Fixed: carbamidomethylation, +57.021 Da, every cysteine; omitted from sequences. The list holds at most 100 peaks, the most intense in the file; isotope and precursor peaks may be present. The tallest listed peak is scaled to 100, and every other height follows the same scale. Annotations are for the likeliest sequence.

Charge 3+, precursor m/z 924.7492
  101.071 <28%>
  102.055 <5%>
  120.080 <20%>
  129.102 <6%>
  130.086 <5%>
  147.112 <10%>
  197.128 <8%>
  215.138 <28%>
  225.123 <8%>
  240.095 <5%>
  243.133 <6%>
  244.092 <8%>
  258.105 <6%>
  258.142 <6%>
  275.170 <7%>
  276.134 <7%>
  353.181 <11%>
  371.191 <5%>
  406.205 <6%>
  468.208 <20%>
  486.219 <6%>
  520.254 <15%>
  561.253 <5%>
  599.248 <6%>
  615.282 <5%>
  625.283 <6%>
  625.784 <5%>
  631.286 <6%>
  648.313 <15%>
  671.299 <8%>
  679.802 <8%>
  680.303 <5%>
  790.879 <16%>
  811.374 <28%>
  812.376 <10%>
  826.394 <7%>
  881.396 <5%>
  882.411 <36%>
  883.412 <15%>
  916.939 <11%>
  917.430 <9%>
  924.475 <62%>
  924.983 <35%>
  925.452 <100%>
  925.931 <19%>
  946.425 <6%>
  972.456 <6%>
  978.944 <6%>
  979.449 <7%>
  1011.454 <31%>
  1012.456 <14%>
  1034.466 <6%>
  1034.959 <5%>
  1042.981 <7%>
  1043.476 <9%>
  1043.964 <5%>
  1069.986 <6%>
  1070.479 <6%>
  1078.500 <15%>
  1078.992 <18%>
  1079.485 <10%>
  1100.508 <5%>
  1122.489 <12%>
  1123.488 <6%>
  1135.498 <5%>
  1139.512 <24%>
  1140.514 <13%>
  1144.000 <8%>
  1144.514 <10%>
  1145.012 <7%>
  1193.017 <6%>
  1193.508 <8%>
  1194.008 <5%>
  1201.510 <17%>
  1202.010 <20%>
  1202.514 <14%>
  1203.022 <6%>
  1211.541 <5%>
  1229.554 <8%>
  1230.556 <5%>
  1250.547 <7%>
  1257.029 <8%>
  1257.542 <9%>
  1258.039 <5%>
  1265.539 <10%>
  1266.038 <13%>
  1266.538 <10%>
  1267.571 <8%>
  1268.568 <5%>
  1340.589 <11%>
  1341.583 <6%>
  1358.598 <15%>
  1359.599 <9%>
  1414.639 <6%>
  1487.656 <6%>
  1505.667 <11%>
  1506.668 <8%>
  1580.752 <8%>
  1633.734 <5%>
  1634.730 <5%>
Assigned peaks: 147.112 is y1 | 275.170 is y2 | 520.254 is y4 | 648.313 is y5 | 811.374 is y6 | 882.411 is y7 | 1011.454 is y8 | 1139.512 is y9 | 1267.571 is y10 | 1414.639 is y11 | 978.944 is y15(2+) | 1042.981 is y16(2+) | 1078.500 is y17(2+) | 243.133 is b2 | 371.191 is b3 | 486.219 is b4 | 972.456 is b8 | 1100.508 is b9 | 1229.554 is b10 | 615.282 is b10(2+) | 1358.598 is b11 | 679.802 is b11(2+) | 1505.667 is b12 | 1633.734 is b13 | 881.396 is b14(2+) | 129.102 is y1-H2O | 130.086 is y1-NH3 | 258.142 is y2-NH3 | 631.286 is y5-NH3 | 1122.489 is y9-NH3 | 561.253 is y9-H2O(2+) | 1250.547 is y10-NH3 | 625.283 is y10-H2O(2+) | 1034.466 is y16-NH3(2+) | 1069.986 is y17-NH3(2+) | 1135.498 is y18-NH3(2+) | 1193.017 is y19-NH3(2+) | 1257.029 is y20-NH3(2+) | 225.123 is b2-H2O | 353.181 is b3-H2O | 468.208 is b4-H2O | 599.248 is b5-H2O | 1211.541 is b10-H2O | 1340.589 is b11-H2O | 1487.656 is b12-H2O | 102.055 is a1 | 215.138 is a2 | 240.095 is internal QE-H2O | 244.092 is internal QD | 258.105 is internal QE | 276.134 is internal FQ | 101.071 is immonium Q | 120.080 is immonium F | 625.784 is y10-H2O(2+) isotope | 680.303 is b11(2+) isotope | 812.376 is y6 isotope | 883.412 is y7 isotope | 979.449 is y15(2+) isotope | 1012.456 is y8 isotope | 1034.959 is y16-NH3(2+) isotope | 1043.476 is y16(2+) isotope | 1070.479 is y17-NH3(2+) isotope | 1078.992 is y17(2+) isotope | 1079.485 is y17(2+) 2nd isotope | 1123.488 is y9-NH3 isotope | 1140.514 is y9 isotope | 1230.556 is b10 isotope | 1268.568 is y10 isotope | 1341.583 is b11-H2O isotope | 1359.599 is b11 isotope | 1506.668 is b12 isotope | 1634.730 is b13 isotope
Assignment: ELQDMAQRQEEFQQEAYQNMQK, 99%
Chemical formula: C115H178N34O42S2
Theoretical neutral mass: 2771.2279 Da
Error: -0.8 ppm
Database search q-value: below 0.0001
Residues whose order the peaks leave open: E1-L2, N19-M20

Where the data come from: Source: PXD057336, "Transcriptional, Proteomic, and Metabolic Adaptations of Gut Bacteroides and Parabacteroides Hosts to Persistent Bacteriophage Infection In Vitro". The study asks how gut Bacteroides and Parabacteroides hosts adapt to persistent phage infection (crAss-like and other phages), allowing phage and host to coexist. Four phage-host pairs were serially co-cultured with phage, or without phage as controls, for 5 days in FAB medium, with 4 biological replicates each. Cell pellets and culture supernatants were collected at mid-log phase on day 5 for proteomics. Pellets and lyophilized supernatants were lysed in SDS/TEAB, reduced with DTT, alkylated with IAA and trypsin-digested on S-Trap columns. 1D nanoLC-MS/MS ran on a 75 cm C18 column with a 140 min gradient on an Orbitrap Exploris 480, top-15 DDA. The peptides result from digestion with trypsin. Spectra from Orbitrap Exploris 480, fragmentation method HCD.